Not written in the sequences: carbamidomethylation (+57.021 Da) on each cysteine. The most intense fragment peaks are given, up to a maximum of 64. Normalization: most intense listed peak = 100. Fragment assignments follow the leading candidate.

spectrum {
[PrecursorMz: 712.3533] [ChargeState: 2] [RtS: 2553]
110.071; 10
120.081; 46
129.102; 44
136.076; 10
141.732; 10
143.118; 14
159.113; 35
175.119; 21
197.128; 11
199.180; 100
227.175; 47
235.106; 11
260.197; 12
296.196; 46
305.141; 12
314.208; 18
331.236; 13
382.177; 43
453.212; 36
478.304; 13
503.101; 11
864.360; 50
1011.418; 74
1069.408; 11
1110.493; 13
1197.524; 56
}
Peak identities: 864.360 -> y8, 1011.418 -> y9 +F, 1110.493 -> y10 +V, 1197.524 -> y11 +S, 227.175 -> b2 +LI, 314.208 -> b3 +S, 129.102 -> y1-H2O, 296.196 -> b3-H2O, 199.180 -> a2, 120.081 -> imm. F
Assignment: LISVFGCGGDRDK
Certainty: good, 90%
Monoisotopic mass: 1422.6925 Da | Mass error: -0.4 ppm | Matched intensity: 65% | Observed mass: 1422.692 Da | Residues the ladder does not order: G6-K13

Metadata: The sample was obtained from Hyphomicrobium sp. MC8b. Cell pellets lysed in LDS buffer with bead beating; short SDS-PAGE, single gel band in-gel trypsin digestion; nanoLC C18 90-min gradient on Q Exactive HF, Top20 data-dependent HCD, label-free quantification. Proteins were proteolysed with trypsin. Instrument | Q Exactive HF.